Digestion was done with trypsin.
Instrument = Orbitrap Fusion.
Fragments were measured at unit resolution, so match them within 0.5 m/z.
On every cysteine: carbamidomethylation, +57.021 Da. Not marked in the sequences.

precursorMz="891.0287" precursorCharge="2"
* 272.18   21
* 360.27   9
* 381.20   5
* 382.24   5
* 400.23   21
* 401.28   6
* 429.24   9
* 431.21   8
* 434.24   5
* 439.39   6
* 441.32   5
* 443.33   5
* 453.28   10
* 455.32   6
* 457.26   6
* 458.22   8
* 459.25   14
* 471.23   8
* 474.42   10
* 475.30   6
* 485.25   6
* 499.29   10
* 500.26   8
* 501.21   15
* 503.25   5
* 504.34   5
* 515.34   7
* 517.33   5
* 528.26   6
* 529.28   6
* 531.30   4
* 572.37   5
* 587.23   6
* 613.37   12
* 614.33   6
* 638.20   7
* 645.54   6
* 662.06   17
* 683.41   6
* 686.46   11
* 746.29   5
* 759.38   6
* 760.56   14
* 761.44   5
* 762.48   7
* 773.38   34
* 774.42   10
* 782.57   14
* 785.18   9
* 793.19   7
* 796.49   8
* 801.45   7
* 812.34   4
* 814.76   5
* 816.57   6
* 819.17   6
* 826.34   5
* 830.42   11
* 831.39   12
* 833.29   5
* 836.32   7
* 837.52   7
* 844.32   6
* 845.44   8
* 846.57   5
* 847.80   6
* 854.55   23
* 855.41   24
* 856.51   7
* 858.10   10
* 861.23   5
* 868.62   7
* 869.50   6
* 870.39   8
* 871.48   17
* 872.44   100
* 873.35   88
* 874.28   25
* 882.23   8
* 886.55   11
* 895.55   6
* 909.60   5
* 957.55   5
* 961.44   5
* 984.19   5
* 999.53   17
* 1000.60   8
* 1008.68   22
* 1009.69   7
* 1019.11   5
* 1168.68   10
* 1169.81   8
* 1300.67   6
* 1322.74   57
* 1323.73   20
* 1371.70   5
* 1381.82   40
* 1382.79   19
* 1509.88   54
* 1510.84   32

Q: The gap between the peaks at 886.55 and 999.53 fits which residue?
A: The peaks are 112.98 apart, matching leucine or isoleucine (L/I) with residue mass 113.08.

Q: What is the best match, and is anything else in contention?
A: LVFVPLLLLCNVQPR
Probability correct: 0.99

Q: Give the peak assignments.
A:
  272.18 y2
  360.27 b3
  382.24 y3-H2O
  400.23 y3
  401.28 y3 iso1
  431.21 a4
  441.32 b4-H2O
  459.25 b4
  499.29 y4
  528.26 a5
  613.37 y5
  614.33 y5 iso1
  662.06 y11^2
  773.38 y6
  774.42 y6 iso1
  782.57 b7
  785.18 y13^2
  886.55 y7
  895.55 b8
  999.53 y8
  1000.60 y8 iso1
  1008.68 b9
  1009.69 b9 iso1
  1168.68 b10
  1169.81 b10 iso1
  1322.74 y11
  1323.73 y11 iso1
  1381.82 b12
  1382.79 b12 iso1
  1509.88 b13
  1510.84 b13 iso1

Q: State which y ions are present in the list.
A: y2, y3, y4, y5, y6, y7, y8, y11 and y13.

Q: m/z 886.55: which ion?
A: Ion y7 is the peak at m/z 886.55: the last 7 residues (LCNVQPR), charge 1+.

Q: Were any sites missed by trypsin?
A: None were missed.

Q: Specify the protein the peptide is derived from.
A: Solute carrier family 29 member 1 (SLC29A1, A0A3Q2HRQ8), residues 461 to 475.